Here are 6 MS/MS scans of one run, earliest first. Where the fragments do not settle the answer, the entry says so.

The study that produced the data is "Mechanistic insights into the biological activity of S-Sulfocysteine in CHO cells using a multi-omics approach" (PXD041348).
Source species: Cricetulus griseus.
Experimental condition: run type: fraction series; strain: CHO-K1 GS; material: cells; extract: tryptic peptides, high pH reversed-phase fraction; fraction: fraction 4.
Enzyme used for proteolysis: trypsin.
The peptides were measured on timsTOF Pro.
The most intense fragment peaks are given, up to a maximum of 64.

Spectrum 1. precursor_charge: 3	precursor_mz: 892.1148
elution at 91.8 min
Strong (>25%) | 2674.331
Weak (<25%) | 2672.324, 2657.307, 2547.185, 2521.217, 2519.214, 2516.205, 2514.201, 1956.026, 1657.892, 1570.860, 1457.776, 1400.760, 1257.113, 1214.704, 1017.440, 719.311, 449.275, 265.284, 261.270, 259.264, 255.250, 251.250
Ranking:
- [+304.2071]-C[+57.0215]K[+304.2071]PGYWGLSPSNPEGC[+57.0215]TR (good)
Error: -2.4 ppm
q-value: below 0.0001
Ions assigned:
449.275  b2^2
719.311  y6
1017.440  y9
1400.760  b6
1457.776  b7
1570.860  b8
1657.892  b9
1956.026  b12
2674.331  p

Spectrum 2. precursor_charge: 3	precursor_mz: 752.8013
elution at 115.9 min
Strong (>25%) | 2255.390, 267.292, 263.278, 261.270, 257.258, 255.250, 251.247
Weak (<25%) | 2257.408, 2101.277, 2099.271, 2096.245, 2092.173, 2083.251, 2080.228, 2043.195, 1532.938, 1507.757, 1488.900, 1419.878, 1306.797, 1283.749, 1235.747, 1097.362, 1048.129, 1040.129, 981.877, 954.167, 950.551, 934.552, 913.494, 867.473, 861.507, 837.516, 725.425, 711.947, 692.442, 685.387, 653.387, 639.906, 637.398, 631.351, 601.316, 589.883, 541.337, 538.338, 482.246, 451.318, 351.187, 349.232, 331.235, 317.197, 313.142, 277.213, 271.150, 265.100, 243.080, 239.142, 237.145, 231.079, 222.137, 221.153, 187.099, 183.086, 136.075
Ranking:
- [+304.2071]-K[+304.2071]VVENGALLSWK[+304.2071] (good)
Error: -0.1 ppm
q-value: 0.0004
Ions assigned:
451.318  y1
637.398  y2
837.516  y4
1235.747  b6
1306.797  b7
1419.878  b8
1532.938  b9

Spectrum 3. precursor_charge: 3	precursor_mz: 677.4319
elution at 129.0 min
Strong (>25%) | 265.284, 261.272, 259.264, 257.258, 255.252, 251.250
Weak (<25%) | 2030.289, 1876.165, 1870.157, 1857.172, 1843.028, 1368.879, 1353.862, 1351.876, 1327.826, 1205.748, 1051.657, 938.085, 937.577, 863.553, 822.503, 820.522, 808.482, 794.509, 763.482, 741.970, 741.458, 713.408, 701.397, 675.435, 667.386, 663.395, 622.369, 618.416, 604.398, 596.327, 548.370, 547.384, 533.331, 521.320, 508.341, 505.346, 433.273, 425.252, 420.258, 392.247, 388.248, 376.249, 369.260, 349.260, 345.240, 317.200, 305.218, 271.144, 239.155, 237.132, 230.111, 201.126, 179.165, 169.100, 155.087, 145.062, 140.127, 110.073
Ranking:
- [+304.2071]-SLVAFLK[+304.2071]DPK[+304.2071] (good)
Error: -0.9 ppm
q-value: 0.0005
Ions assigned:
392.247  b1
548.370  y2
604.398  b3
663.395  y3
675.435  b4
741.970  b8^2
763.482  y8^2
794.509  a5
822.503  b5
2030.289  p

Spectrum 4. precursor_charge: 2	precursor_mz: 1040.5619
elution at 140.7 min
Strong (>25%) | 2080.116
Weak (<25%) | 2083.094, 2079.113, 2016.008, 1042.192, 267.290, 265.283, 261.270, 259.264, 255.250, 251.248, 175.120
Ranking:
- [+304.2071]-LASAFSLPVC[+57.0215]ENLAQR (tentative)
Ions assigned:
175.120  y1
2080.116  p

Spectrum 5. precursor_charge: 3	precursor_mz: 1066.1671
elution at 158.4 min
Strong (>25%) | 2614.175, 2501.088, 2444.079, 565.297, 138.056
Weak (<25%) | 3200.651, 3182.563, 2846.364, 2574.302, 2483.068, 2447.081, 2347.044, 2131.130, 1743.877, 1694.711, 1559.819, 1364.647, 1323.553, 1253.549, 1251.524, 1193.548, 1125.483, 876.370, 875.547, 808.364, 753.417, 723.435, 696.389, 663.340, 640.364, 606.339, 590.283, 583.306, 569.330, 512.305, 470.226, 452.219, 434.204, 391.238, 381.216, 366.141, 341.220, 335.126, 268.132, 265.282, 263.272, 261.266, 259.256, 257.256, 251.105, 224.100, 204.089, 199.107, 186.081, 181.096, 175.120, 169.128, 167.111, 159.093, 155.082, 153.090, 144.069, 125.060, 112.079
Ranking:
- [+42.0106]-AAPTSILGPPPVSQSGPGSMAPWC[+57.0215]SMSSGPSR (good)
Error: +0.2 ppm
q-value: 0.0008
Ions assigned:
155.082  int GP
159.093  immonium W
175.120  y1
181.096  int PT-H2O
199.107  int PT
381.216  int PPVS
452.219  b5-H2O
470.226  b5
512.305  int PTSIL
565.297  b6-H2O
569.330  int PTSILG
583.306  b6
590.283  y6
696.389  b7
753.417  b8
808.364  y8
876.370  y17^2
1125.483  y22^2
1251.524  y11
1694.711  y16
1743.877  b19
2347.044  y23
2444.079  y24
2483.068  y25-H2O
2501.088  y25
2614.175  y26

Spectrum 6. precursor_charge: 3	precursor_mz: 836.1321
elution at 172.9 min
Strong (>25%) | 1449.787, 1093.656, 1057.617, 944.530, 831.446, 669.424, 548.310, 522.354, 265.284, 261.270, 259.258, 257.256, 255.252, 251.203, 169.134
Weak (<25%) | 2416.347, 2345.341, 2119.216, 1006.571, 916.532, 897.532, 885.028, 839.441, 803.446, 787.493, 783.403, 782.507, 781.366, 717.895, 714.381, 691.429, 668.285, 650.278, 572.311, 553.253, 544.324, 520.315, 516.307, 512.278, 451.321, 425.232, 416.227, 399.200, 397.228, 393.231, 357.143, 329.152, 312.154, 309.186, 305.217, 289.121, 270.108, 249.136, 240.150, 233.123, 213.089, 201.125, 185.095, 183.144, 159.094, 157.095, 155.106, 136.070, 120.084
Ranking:
- [+304.2071]-GWPWLLPDGSPVDIFAK[+304.2071] (firm)
Error: -6.9 ppm
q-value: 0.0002
Ions assigned:
159.094  immonium W
270.108  int PDG
312.154  int PVD
451.321  y1
520.315  a2
522.354  y2
548.310  b2
572.311  int PVDIF
669.424  y3
782.507  y4
803.446  a4
831.446  b4
897.532  y5
916.532  a5
944.530  b5
1057.617  b6
1093.656  y7
1449.787  y11